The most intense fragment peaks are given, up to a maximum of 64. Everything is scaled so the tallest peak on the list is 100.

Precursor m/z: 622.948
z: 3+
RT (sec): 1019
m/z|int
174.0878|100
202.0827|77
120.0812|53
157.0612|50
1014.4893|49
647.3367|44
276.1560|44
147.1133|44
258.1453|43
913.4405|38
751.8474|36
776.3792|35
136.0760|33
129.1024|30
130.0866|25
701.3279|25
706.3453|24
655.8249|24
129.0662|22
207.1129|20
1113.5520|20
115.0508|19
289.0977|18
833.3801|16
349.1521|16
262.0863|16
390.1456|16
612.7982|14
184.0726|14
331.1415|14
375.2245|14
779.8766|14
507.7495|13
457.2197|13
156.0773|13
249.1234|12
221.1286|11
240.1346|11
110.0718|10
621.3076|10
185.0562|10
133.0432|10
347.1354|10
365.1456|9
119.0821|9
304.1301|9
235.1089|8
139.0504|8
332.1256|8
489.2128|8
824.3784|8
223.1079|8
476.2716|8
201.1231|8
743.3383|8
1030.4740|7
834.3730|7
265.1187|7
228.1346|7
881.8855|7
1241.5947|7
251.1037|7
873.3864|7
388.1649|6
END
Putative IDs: unknown

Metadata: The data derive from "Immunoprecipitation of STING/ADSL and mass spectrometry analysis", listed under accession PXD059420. Derived from Homo sapiens. The sample: strain: BT-549; material: cells; genotype: Flag-STING expression; treatment: anti-Flag immunoprecipitation. Cleaved with trypsin. Fragmentation by HCD; spectra measured on LTQ Orbitrap Elite.